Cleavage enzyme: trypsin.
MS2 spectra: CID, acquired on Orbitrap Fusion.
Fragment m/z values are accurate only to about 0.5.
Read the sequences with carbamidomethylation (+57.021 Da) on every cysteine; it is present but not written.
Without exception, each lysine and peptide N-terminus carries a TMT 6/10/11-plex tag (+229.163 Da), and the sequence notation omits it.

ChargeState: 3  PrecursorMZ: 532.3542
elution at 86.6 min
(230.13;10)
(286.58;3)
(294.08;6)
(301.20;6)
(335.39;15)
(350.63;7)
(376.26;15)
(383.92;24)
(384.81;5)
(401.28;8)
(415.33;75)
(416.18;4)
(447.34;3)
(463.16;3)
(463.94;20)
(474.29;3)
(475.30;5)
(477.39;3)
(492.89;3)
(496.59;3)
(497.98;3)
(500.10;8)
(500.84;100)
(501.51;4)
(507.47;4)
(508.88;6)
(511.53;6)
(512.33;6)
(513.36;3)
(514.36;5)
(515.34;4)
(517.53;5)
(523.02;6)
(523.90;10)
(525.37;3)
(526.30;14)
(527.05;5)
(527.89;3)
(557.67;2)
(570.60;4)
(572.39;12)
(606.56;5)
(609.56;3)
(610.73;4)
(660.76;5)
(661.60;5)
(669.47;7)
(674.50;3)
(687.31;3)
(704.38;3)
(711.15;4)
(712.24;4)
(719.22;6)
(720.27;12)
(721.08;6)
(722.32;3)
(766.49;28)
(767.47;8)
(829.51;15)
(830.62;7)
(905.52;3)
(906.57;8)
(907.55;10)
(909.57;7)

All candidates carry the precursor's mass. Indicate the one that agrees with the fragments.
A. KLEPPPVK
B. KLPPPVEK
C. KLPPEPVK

Selected: A, KLEPPPVK.

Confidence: very high
Annotation:
335.39 y4++
376.26 y1
383.92 y5++
415.33 b3++
463.94 b4++
475.30 y2
526.30 p-H2O+++
572.39 y3
669.47 y4
766.49 y5
767.47 y5 iso1
829.51 b3
830.62 b3 iso1